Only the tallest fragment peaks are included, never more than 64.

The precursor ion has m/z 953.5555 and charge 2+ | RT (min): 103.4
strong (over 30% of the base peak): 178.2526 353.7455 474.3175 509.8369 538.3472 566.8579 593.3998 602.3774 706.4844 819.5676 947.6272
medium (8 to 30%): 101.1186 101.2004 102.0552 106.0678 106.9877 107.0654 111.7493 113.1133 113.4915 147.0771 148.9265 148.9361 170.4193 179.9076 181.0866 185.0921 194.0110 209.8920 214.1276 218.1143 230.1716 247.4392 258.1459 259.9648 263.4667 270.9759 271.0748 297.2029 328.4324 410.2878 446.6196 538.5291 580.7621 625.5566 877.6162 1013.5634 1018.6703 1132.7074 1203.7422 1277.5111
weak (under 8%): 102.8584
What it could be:
1. (tmt)-LLHIIQAGGAVTGVEAQ, 99%
Mods: a TMT 6/10/11-plex tag on the N-terminus; Calculated mass: 1905.0887 Da; Precursor error: +4.1 ppm; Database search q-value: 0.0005; Protein's organism: Desulfitobacterium hafniense; Observed mass: 1905.096 Da; Peptide ends: one end was not made by the enzyme; Order taken from the database: L1-H3, V11-E15
Assigned peaks: 593.40: b3; 706.48: b4; 566.86: b9(2+); 947.63: b6; 819.57: b5; 602.38: b10(2+); 538.35: b8(2+); 147.08: y1; 218.11: y2; 1203.74: b10; 1132.71: b9; 1018.67: b7; 258.15: internal VTG; 230.17: intact tag; 102.06: immonium E

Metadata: Origin (species): Desulfitobacterium hafniense DCB-2. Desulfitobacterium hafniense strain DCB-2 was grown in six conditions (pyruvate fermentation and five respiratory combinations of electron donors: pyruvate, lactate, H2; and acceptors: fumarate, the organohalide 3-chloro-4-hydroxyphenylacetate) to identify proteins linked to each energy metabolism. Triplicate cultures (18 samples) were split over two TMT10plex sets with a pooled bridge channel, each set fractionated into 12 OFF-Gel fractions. Experimental condition: strain: DCB-2; material: cells; extract: OFF-Gel peptide fraction; fraction: 04. Enzymatic digestion was performed using trypsin. Instrument used: Orbitrap Fusion Lumos. Fragmentation used: HCD.